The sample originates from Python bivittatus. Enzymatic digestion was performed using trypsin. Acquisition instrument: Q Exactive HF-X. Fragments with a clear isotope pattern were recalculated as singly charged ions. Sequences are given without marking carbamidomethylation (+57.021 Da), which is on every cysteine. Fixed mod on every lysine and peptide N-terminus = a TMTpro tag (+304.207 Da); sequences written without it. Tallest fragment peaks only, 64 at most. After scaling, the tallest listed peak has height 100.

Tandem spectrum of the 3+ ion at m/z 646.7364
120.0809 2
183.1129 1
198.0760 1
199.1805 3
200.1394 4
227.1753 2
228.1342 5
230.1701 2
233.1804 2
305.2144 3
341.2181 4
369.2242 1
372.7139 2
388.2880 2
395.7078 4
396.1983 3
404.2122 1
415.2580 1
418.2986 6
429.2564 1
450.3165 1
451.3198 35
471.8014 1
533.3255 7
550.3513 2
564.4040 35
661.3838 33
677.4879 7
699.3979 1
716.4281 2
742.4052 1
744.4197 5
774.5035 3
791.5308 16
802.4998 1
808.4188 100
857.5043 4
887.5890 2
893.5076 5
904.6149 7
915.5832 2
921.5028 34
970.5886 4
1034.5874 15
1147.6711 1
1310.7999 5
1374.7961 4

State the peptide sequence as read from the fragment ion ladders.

For precursor m/z 646.7364 and charge 3+: neutral mass 1937.187 Da.

In the y series, reading runs from the C-terminus and begins at water plus a proton (19.018):
y1 451.3198: +432.3020 = K(+304.21)
y2 564.4040: +113.0842 = L/I
y3 677.4879: +113.0839 = L/I
y4 791.5308: +114.0429 = N
y5 904.6149: +113.0841 = L/I
Gap from the last y ion to MH+: 1033.58 = a gap, left open

b series from the N-terminal end, starting value H+ (1.007):
b1 418.2986: +417.2913 = L/I with the terminal +304.21
b2 533.3255: +115.0269 = D
b3 661.3838: +128.0583 = Q
b4 808.4188: +147.0350 = M(+15.99)
b5 921.5028: +113.0840 = L/I
b6 1034.5874: +113.0846 = L/I
b7 1147.6711: +113.0837 = L/I
b9 1374.7961: +227.1250 = possibly A + R, or L/I + N, or Q + V
Mass difference, last b ion to MH+ minus H2O: 545.39 = possibly K(+304.21) + L/I

Match: IDQM(ox)LLINLLK, calculated mass 1937.188 Da. The steps do not tell L from I, so the letters chosen there are not shown by the ladders.

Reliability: confident, 99%
Annotated peaks: 808.4188 -> b_4 | 564.4040 -> y_2 | 451.3198 -> y_1 | 921.5028 -> b_5 | 661.3838 -> b_3 | 791.5308 -> y_4 | 1034.5874 -> b_6 | 677.4879 -> y_3 | 533.3255 -> b_2 | 904.6149 -> y_5 | 418.2986 -> b_1 | 228.1342 -> int IN | 744.4197 -> b_4-CH4SO | 1310.7999 -> b_9-CH4SO | 893.5076 -> a_5 | 857.5043 -> b_5-CH4SO | 970.5886 -> b_6-CH4SO | 200.1394 -> int IN-CO | 341.2181 -> int LIN | 1374.7961 -> b_9 | 305.2144 -> cleaved tag | 774.5035 -> y_4-NH3 | 199.1805 -> int LL-CO | 887.5890 -> y_5-NH3 | 227.1753 -> int LL | 1147.6711 -> b_7